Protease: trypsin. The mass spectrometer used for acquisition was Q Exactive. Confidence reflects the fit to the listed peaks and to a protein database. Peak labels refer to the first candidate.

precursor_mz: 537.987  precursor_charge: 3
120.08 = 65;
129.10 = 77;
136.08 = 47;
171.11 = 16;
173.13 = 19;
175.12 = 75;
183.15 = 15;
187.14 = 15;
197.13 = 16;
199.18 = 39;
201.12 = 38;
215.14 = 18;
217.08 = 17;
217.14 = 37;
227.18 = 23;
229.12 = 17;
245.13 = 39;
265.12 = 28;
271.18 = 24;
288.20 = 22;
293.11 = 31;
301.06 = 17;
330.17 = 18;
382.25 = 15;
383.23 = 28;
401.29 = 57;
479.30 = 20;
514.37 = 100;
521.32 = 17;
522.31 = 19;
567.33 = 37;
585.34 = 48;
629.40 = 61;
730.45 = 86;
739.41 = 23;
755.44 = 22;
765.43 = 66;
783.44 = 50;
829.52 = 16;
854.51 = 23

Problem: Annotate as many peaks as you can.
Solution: y1 +R at 175.12; y2 +I at 288.20; y3 +I at 401.29; y4 +I at 514.37; y5 +D at 629.40; y6 +T at 730.45; y7 +V at 829.52; b2 +EV at 229.12; b5 +RVT at 585.34; b7 +PT at 783.44; y2-NH3 at 271.18; b5-H2O at 567.33; b7-H2O at 765.43; a2 at 201.12; a7 at 755.44; int. II-CO at 199.18; int. TD at 217.08; int. II at 227.18; int. TDI at 330.17

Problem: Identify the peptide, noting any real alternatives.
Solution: {"EVRVTPTVTDIIIR": "99%"}

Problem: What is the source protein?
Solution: 40S ribosomal protein S3 (AA0117_g7188, A0A177DVM2, Alternaria alternata), residues 41 to 54 (not unique: other genes encoding it, 2).

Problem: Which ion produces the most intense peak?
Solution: The m/z 514.37 peak is y4, meaning the last 4 residues (IIIR), charge 1+.

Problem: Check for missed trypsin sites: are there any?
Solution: Total missed: 1 (after R3).